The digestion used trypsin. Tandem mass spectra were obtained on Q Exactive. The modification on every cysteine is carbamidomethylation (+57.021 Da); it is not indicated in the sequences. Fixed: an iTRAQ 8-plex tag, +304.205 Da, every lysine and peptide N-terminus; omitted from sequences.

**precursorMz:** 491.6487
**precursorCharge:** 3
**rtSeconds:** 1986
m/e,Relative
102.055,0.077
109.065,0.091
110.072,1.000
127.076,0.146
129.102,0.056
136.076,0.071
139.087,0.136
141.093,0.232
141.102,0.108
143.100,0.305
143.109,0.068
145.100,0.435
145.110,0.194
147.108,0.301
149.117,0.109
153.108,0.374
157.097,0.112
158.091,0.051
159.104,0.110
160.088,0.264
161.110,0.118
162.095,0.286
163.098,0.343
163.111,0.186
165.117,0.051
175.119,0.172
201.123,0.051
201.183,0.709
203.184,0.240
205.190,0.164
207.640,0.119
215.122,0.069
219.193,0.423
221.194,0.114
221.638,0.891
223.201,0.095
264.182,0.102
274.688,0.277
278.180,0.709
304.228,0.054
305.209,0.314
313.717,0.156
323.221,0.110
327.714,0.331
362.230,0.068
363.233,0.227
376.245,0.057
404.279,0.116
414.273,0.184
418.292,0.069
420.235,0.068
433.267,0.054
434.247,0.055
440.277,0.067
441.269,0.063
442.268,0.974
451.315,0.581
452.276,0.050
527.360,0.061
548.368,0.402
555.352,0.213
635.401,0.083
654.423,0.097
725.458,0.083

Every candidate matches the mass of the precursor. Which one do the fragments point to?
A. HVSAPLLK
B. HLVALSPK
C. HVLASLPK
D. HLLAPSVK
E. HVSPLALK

Candidate B: HLVALSPK. Matched ions (b and y): 3 for A, 12 for B, 9 for C, 5 for D and 3 for E.

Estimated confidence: 99%
Explained peaks: y1 = 451.315, y2 = 548.368, y2++ = 274.688, y3 = 635.401, b1 = 442.268, b1++ = 221.638, b2 = 555.352, b2++ = 278.180, b3 = 654.423, b3++ = 327.714, b4 = 725.458, b4++ = 363.233, a1 = 414.273, a2 = 527.360, LS internal = 201.123, H immonium = 110.072, tag ion = 305.209